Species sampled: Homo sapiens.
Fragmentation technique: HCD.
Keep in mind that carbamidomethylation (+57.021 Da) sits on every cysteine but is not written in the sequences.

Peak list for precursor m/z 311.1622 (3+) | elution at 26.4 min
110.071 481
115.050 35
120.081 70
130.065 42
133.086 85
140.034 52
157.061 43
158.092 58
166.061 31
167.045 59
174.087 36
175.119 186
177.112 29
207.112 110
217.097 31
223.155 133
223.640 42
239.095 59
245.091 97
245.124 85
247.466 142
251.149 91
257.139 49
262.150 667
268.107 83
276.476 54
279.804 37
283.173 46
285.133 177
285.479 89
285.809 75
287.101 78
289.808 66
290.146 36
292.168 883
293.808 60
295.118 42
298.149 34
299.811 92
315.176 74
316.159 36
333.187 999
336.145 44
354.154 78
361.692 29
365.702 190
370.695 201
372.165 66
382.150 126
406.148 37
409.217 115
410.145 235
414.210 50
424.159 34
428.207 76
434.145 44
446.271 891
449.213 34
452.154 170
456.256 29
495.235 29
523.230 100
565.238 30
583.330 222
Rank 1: NSFHIASR [secure]
PTMs: none | Precursor error: -2.6 ppm | Explained intensity: 66% | Bond coverage: 7 of 7 | Protein match: Ankyrin repeat domain-containing protein 16 (ANKRD16, Q6P6B7)
Peak identities: {"110.071": "Imm-H", "120.081": "Imm-F", "158.092": "y1-NH3+", "174.087": "a2+", "175.119": "y1+", "223.155": "internal HI-CO", "223.640": "y4++", "245.124": "y2-NH3+", "251.149": "internal HI", "257.139": "internal FH-CO", "262.150": "y2+", "285.133": "internal FH", "292.168": "y5++", "315.176": "y3-H2O+", "316.159": "y3-NH3+", "333.187": "y3+", "354.154": "internal SFH-H2O", "365.702": "y6++", "372.165": "internal SFH", "409.217": "y7++", "446.271": "y4+", "583.330": "y5+"}